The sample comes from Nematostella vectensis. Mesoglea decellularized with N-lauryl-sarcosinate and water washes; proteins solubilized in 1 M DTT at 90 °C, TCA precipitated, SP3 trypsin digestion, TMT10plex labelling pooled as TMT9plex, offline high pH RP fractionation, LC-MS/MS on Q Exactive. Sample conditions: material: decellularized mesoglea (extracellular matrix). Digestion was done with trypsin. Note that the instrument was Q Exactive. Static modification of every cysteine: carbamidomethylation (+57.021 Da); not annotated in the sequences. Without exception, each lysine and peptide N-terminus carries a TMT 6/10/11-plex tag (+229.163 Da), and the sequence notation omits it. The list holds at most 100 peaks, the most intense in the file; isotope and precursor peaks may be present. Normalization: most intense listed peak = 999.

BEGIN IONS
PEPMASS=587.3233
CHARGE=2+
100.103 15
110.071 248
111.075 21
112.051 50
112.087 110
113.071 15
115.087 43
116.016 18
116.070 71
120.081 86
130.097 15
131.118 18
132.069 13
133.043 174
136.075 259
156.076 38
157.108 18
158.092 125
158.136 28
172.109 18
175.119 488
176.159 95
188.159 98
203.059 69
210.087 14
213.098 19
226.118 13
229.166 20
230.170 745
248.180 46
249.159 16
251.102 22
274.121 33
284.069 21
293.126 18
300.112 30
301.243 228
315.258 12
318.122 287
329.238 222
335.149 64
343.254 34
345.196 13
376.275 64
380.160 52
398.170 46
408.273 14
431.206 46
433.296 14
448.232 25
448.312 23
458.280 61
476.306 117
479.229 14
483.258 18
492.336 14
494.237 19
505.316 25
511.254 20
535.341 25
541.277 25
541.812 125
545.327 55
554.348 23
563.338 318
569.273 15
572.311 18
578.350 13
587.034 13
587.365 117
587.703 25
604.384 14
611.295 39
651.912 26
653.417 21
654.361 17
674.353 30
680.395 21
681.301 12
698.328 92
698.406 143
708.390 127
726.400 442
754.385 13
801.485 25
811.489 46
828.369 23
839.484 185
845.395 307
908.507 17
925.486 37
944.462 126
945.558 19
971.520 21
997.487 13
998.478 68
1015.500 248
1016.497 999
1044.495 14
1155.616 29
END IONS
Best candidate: VFSYICR
Conf.: 90%
Modified residues: only the fixed ones
Chemical formula: C51[13C]4H85N12[15N]O13S
Calculated mass: 1172.6215 Da
Error: +9.0 ppm
Share of listed intensity explained: 59%
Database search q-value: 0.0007
Protein match: PID domain-containing protein (NEMVEDRAFT_v1g54859, A7S014)
Taxon: Nematostella vectensis
Neutral mass: 1172.632 Da
Order not fixed by the main ion series: none
Fragment assignments: 112.087 [Imm-R-NH3]; 120.081 [Imm-F]; 133.043 [Imm-C(cam)]; 136.075 [Imm-Y]; 157.108 [y1-H2O]; 158.092 [y1-NH3]; 175.119 [y1]; 230.170 [whole tag]; 251.102 [internal-SY]; 274.121 [internal-IC]; 301.243 [a1]; 318.122 [y2-NH3]; 329.238 [b1]; 335.149 [y2]; 380.160 [internal-FSY-H2O]; 398.170 [internal-FSY]; 431.206 [y3-NH3]; 448.232 [y3]; 448.312 [a2]; 476.306 [b2]; 511.254 [internal-FSYI]; 535.341 [a3]; 545.327 [b3-H2O]; 563.338 [b3]; 611.295 [y4]; 681.301 [y5-NH3]; 698.328 [y5]; 698.406 [a4]; 708.390 [b4-H2O]; 726.400 [b4]; 811.489 [a5]; 828.369 [y6-NH3]; 839.484 [b5]; 845.395 [y6]